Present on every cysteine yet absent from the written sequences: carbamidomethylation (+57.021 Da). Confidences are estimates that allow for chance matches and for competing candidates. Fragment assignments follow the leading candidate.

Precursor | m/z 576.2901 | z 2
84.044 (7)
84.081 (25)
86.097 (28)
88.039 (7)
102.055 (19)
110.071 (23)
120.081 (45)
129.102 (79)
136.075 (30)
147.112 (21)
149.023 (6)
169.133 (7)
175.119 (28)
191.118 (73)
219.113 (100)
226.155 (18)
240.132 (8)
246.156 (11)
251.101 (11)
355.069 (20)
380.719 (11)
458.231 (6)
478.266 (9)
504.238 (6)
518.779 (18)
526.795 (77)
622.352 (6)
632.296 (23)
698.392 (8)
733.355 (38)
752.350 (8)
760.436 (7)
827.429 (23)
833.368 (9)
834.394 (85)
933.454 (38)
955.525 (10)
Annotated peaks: [(175.119, "y1+ +R"), (246.156, "y2+ +A"), (504.238, "y4+ +EE"), (632.296, "y5+ +Q"), (733.355, "y6+ +T"), (834.394, "y7+ +T"), (933.454, "y8+ +V"), (219.113, "b2+ +AF"), (458.231, "y8-H2O++"), (191.118, "a2+"), (84.044, "immonium E-H2O"), (102.055, "immonium E"), (120.081, "immonium F")]
Leading candidate: AFVTTQEEAR
Chance of being right: 99%
Not ruled out: none in contention
Elemental formula: C49H78N14O18
Monoisotopic mass: 1150.5619 Da
Precursor error: +3.3 ppm
Explained intensity: 51%
Bond coverage: 7 of 9
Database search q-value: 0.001
Taxon: Frankia alni

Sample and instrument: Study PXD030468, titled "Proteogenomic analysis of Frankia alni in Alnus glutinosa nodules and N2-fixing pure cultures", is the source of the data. The sample originates from Frankia alni. Conditions of this sample: strain: ACN14a. Digestion protease: trypsin. The measurements were made on Q Exactive HF.